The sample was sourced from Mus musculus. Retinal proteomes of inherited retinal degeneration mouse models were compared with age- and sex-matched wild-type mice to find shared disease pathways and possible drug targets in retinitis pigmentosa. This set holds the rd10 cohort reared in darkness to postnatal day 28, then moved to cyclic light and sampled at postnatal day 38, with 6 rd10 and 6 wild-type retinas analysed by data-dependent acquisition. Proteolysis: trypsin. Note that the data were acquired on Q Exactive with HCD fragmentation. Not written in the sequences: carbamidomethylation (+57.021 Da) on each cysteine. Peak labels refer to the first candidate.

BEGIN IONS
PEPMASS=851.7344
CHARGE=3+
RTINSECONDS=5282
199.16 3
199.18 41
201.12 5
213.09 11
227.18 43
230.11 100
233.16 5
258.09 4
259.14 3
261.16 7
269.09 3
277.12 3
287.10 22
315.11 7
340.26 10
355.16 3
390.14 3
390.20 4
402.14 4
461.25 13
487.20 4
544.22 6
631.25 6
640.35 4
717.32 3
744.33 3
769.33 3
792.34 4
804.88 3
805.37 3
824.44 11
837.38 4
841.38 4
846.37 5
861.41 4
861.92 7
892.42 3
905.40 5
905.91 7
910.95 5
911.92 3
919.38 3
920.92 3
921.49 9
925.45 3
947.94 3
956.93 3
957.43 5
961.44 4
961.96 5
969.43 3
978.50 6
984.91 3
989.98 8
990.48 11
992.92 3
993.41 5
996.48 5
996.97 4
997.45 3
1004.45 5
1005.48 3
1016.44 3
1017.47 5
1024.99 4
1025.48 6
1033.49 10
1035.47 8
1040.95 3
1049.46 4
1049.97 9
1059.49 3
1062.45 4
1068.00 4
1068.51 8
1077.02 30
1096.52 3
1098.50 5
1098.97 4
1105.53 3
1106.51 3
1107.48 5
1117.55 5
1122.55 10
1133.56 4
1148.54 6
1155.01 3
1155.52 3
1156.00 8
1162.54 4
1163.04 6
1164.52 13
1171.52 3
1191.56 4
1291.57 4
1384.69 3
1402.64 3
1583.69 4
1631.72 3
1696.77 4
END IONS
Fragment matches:
mz,ion
230.11,y2 +PN
390.14,y3 +C
487.20,y4 +P
544.22,y5 +G
631.25,y6 +S
744.33,y7 +L
1291.57,y12
1107.48,y19^2
227.18,b2 +II
340.26,b3 +I
961.96,b16^2
1005.48,b17^2 +S
1162.54,b20^2 +GPC
213.09,y2-NH3
993.41,y9-NH3
1098.97,y19-NH3^2
1155.01,y20-H2O^2
1117.55,b9-NH3
996.48,b17-H2O^2
996.97,b17-NH3^2
1024.99,b18-H2O^2
1025.48,b18-NH3^2
199.18,a2
201.12,LS internal
233.16,IF-CO internal
258.09,PC internal
261.16,IF internal
277.12,FE internal
315.11,GPC internal
390.20,IFE internal
402.14,SGPC internal
1163.04,b20^2 13C
Candidate: IIIFEQENFQGHSHELSGPCPN, probability 0.90
Formula: C112H165N31O36S
Precursor mass error: +2.3 ppm
Cleavages seen: 9 of 21
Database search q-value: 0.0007
Protein match: Beta-crystallin B2 (Crybb2, P62696)
Protein positions: 19-40
Residues the ladder does not order: F4-Q10, G11-E15, P21-N22